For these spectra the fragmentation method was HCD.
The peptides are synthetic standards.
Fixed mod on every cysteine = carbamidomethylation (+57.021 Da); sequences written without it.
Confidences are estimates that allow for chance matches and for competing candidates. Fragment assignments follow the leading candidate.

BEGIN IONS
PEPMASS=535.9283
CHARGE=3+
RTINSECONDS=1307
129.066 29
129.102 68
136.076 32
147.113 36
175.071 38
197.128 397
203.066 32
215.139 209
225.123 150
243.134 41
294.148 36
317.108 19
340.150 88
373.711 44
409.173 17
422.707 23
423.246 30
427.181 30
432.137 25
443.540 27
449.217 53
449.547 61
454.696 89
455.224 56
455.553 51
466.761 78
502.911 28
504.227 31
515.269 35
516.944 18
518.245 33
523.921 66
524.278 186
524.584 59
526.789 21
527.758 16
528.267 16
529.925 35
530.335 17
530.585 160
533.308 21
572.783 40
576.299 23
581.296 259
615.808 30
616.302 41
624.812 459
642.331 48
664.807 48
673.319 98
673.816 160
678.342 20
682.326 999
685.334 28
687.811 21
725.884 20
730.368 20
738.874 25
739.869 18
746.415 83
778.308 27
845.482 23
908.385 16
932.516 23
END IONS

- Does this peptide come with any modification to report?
  No modification to report.

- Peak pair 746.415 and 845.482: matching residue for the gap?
  It works out to 99.067, which fits valine (V) (residue mass 99.068).

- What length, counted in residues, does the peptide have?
  It has 14 residues.

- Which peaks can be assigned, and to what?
  y1-18 at 129.102, y1 at 147.113, int(DS-28) at 175.071, int(DS) at 203.066, a2 at 215.139, b2-18 at 225.123, b2 at 243.134, int(DSN) at 317.108, b3-18 at 340.150, y6^2 at 373.711, y7^2 at 423.246, b4-18 at 427.181, int(DSND) at 432.137, y8^2 at 466.761, y9-18^2 at 515.269, y9^2 at 524.278, prec-18^3 at 529.925, y10-17^2 at 572.783, y10^2 at 581.296, y11-18^2 at 615.808, y11-17^2 at 616.302, y11^2 at 624.812, y12-18^2 at 673.319, y12-17^2 at 673.816, y12^2 at 682.326, y13^2 at 738.874, y6 at 746.415, y7 at 845.482, y8 at 932.516

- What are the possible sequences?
  EIDSNDSVSENLRK
Assignment confidence: 0.99

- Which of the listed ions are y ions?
  y1, y6, y7, y8, y9, y10, y11, y12 and y13.

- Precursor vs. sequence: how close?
  The mass error is -0.7 ppm, as the calculated m/z is 535.9287.